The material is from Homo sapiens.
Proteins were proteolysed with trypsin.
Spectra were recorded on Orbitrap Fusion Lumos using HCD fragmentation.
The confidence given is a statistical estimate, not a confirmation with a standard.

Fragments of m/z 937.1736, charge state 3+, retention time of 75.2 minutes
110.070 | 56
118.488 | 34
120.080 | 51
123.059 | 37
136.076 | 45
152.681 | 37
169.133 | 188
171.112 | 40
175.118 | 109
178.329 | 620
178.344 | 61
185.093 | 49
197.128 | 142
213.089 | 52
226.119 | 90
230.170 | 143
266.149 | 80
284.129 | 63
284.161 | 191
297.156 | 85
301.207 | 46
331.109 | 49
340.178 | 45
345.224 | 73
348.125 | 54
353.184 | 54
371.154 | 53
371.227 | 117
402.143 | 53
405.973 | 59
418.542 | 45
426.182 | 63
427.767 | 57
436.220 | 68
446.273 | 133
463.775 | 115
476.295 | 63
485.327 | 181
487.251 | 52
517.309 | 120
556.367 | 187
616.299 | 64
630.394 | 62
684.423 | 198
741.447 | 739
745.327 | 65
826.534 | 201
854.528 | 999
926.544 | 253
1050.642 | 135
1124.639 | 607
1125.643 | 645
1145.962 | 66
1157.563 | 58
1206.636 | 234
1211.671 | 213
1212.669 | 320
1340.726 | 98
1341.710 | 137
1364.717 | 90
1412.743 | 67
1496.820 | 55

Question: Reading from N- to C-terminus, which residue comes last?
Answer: It is arginine (R).

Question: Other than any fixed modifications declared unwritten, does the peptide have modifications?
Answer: Affirmative: a TMT 6/10/11-plex tag on the N-terminus and carbamidomethylation on C11.

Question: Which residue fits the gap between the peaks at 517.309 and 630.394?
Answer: gap=113.085; residue=leucine or isoleucine (L/I); residue mass=113.084

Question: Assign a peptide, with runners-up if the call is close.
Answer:
- (tmt)-ALAAQGLPVSC(cam)TAESPTPQALATGIR | very strong

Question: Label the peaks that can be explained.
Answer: [(169.13, "internal PV-CO"), (171.11, "internal GL"), (175.12, "y1+"), (185.09, "internal SP"), (197.13, "internal PV"), (226.12, "internal PQ"), (230.17, "tag ion"), (266.15, "internal PVS-H2O"), (284.16, "internal PVS"), (297.16, "internal PQA"), (301.21, "b1+"), (345.22, "y3+"), (446.27, "y4+"), (463.78, "y9++"), (485.33, "b3+"), (517.31, "y5+"), (556.37, "b4+"), (630.39, "y6+"), (684.42, "b5+"), (741.45, "b6+"), (826.53, "a7+"), (854.53, "b7+"), (926.54, "y9+"), (1050.64, "b9+"), (1124.64, "y11+"), (1125.64, "y11+ isotope"), (1211.67, "y12+"), (1212.67, "y12+ isotope"), (1340.73, "y13+")]

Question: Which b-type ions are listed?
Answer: b1, b3, b4, b5, b6, b7 and b9.